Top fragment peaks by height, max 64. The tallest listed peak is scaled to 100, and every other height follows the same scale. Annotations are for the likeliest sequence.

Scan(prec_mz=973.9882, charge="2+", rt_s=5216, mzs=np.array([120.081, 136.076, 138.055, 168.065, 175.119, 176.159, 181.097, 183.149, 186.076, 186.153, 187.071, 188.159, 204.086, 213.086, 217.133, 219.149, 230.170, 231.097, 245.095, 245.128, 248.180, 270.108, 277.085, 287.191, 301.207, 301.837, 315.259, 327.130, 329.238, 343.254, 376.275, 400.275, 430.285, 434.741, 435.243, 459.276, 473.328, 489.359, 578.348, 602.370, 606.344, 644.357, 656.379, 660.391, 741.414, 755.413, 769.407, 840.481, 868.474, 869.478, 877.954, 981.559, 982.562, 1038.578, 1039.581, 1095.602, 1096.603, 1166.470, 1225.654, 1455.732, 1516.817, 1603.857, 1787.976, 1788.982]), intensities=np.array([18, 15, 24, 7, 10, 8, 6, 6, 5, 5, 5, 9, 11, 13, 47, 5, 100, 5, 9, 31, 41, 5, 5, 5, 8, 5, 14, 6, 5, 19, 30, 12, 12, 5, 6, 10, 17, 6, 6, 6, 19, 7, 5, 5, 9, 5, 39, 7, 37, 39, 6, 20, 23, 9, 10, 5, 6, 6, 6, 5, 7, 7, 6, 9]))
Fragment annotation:
* 301.21 = b1 +(tmt)-A
* 459.28 = b3 +GT
* 606.34 = b4 +F
* 769.41 = b5 +Y
* 868.47 = b6 +V
* 981.56 = b7 +L
* 1038.58 = b8 +G
* 1095.60 = b9 +G
* 578.35 = a4
* 741.41 = a5
* 840.48 = a6
* 120.08 = Imm-F
* 136.08 = Imm-Y
* 230.17 = tag ion
* 869.48 = b6 13C
* 982.56 = b7 13C
* 1039.58 = b8 13C
* 1096.60 = b9 13C
Likeliest peptide: (tmt)-AGTFYVLGGETEMPFV [99%]
Elemental formula: C88[13C]4H136N17[15N]O26S
Theoretical neutral mass: 1945.9698 Da
Error: -4.1 ppm
Share of listed intensity explained: 44%
Cleavages seen: 8 of 15
Protein: Hemocyanin type 1 (A0A7R6RYX0)
Residues the ladder does not order: G2-T3, E10-V16

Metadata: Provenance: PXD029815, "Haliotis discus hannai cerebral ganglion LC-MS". Species sampled: Haliotis discus hannai. Recorded for this sample: run type: fraction series; material: cerebral ganglion; time of day: 00:00 (group D) and 12:00 (group L) mixed in TMT set. Digestion protease: trypsin. Instrument: LTQ FT; fragmentation: HCD.